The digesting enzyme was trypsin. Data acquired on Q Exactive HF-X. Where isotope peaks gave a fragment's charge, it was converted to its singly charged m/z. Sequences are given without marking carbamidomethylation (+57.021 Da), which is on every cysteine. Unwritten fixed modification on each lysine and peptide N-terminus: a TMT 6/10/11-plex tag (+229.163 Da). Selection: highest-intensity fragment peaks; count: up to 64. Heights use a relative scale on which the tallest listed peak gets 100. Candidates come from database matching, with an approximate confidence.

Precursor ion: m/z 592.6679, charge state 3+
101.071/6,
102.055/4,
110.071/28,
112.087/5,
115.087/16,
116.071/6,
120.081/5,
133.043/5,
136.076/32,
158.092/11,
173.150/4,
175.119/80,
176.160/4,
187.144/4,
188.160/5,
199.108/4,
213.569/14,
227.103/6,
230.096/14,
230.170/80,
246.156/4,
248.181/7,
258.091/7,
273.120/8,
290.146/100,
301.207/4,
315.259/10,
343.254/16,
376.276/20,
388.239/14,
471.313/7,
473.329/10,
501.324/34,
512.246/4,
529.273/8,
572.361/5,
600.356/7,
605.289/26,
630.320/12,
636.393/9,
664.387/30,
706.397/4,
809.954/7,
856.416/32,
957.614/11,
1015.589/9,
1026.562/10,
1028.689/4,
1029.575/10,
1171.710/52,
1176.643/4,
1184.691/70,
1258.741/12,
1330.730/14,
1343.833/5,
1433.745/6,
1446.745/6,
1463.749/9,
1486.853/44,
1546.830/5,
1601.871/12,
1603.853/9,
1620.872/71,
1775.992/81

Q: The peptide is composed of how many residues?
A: 11 amino acid residues.

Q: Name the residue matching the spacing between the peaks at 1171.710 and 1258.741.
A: The distance between the peaks is 87.031, which fits the residue mass of serine (S), 87.032.

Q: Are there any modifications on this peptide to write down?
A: Nope.

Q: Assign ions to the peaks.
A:
m/z 175.119: y(1)
m/z 290.146: y(2)
m/z 605.289: y(5)
m/z 1176.643: y(8)
m/z 1433.745: y(10)
m/z 343.254: b(1)
m/z 471.313: b(2)
m/z 600.356: b(3)
m/z 957.614: b(4)
m/z 1171.710: b(6)
m/z 1258.741: b(7)
m/z 1486.853: b(9)
m/z 1601.871: b(10)
m/z 158.092: y(1)-17
m/z 273.120: y(2)-17
m/z 315.259: a(1)
m/z 572.361: a(3)
m/z 1775.992: p
m/z 101.071: imm Q
m/z 102.055: imm E
m/z 112.087: imm R-17
m/z 230.170: whole tag

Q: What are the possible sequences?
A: IQEKVDSIDDR
Match probability: 0.99

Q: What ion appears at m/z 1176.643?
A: m/z 1176.643 corresponds to y(8), i.e. the last 8 residues (KVDSIDDR), charge 1+.

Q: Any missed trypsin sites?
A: Uncut after K4; total 1.

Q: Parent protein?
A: Spectrin beta chain, non-erythrocytic 1 (SPTBN1, Q01082), residues 1246 to 1256.